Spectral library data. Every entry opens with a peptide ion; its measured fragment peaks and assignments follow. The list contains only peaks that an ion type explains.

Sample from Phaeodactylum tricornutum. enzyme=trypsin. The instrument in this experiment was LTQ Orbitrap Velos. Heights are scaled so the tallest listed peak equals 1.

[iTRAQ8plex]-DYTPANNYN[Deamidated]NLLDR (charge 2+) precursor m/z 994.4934
1) 112.087 , 0.05 <imm(R-NH3)>
2) 136.075 , 0.12 <imm(Y)>
3) 158.092 , 0.06 <y1-NH3>
4) 175.119 , 0.72 <y1>
5) 200.139 , 0.03 <internal-NL-CO>
6) 228.134 , 0.05 <internal-NL>
7) 273.119 , 0.06 <y2-NH3>
8) 283.140 , 0.08 <internal-PAN>
9) 290.144 , 0.05 <y2>
10) 397.183 , 0.06 <internal-PANN>
11) 403.231 , 0.05 <y3>
12) 420.235 , 1.00 <b1>
13) 516.318 , 0.06 <y4>
14) 555.304 , 0.19 <a2>
15) 560.243 , 0.04 <internal-PANNY>
16) 583.298 , 0.23 <b2>
17) 613.336 , 0.10 <y5-NH3>
18) 630.356 , 0.56 <y5>
19) 656.349 , 0.07 <a3>
20) 666.338 , 0.11 <b3-H2O>
21) 675.273 , 0.06 <internal-PANNYN[Deamidated]>
22) 684.347 , 0.18 <b3>
23) 745.385 , 0.05 <y6>
24) 908.444 , 0.03 <y7>
25) 966.475 , 0.03 <b6>
26) 1005.463 , 0.04 <y8-NH3>
27) 1022.489 , 0.05 <y8>
28) 1080.537 , 0.04 <b7>
29) 1136.528 , 0.07 <y9>
30) 1207.556 , 0.04 <y10>
31) 1287.604 , 0.04 <y11-NH3>
32) 1304.623 , 0.38 <y11>
33) 1405.664 , 0.06 <y12>
34) 1568.732 , 0.15 <y13>
ID confidence: very strong, 99%

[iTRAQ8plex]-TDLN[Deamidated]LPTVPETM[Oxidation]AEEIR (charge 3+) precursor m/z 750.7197
1) 171.113 , 0.08 <internal-PT-CO>
2) 175.119 , 0.13 <y1>
3) 181.097 , 0.40 <internal-PT-H2O>
4) 199.108 , 0.23 <internal-PT>
5) 227.102 , 0.11 <internal-PE>
6) 288.203 , 0.11 <y2>
7) 305.210 , 0.12 <whole tag>
8) 406.260 , 0.06 <b1>
9) 417.244 , 0.05 <y3>
10) 514.258 , 0.09 <y9-CH4SO 2+>
11) 521.285 , 0.16 <b2>
12) 537.251 , 0.06 <y9-H2O 2+>
13) 546.255 , 0.34 <y9 2+>
14) 617.324 , 0.07 <y5>
15) 634.366 , 0.09 <b3>
16) 700.365 , 0.03 <y6-CH4SO>
17) 764.357 , 0.05 <y6>
18) 801.412 , 0.10 <y7-CH4SO>
19) 862.479 , 1.00 <b5>
20) 865.407 , 0.16 <y7>
21) 930.447 , 0.07 <y8-CH4SO>
22) 994.447 , 0.06 <y8>
23) 1027.505 , 0.81 <y9-CH4SO>
24) 1042.571 , 0.36 <b7-H2O>
25) 1060.579 , 0.18 <b7>
26) 1091.504 , 0.77 <y9>
27) 1141.651 , 0.04 <b8-H2O>
28) 1142.650 , 0.05 <b8-H2O M+1>
29) 1159.643 , 0.08 <b8>
ID confidence: very strong, 98%

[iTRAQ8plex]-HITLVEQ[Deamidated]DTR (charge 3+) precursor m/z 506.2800
1) 110.071 , 0.24 <imm(H)>
2) 175.119 , 0.07 <y1>
3) 187.144 , 0.09 <internal-IT-CO>
4) 215.139 , 0.12 <internal-IT>
5) 221.638 , 0.60 <b1 2+>
6) 276.167 , 0.88 <y2>
7) 278.180 , 0.50 <b2 2+>
8) 319.698 , 0.45 <b3-H2O 2+>
9) 328.704 , 1.00 <b3 2+>
10) 376.241 , 0.59 <b4-H2O 2+>
11) 385.246 , 0.62 <b4 2+>
12) 391.195 , 0.08 <y3>
13) 414.274 , 0.06 <a1>
14) 434.780 , 0.30 <b5 2+>
15) 442.269 , 0.85 <b1>
16) 499.301 , 0.19 <b6 2+>
17) 500.276 , 0.42 <prec-H2O 3+>
18) 520.237 , 0.23 <y4>
19) 555.354 , 0.16 <b2>
20) 563.826 , 0.07 <b7 2+>
21) 612.330 , 0.07 <b8-H2O 2+>
22) 621.335 , 0.52 <b8 2+>
23) 649.279 , 0.74 <y5>
24) 656.397 , 0.08 <b3>
25) 748.347 , 0.92 <y6>
26) 769.478 , 0.10 <b4>
27) 861.430 , 0.62 <y7>
28) 962.480 , 0.98 <y8>
29) 1075.564 , 0.11 <y9>
ID confidence: very strong, 99%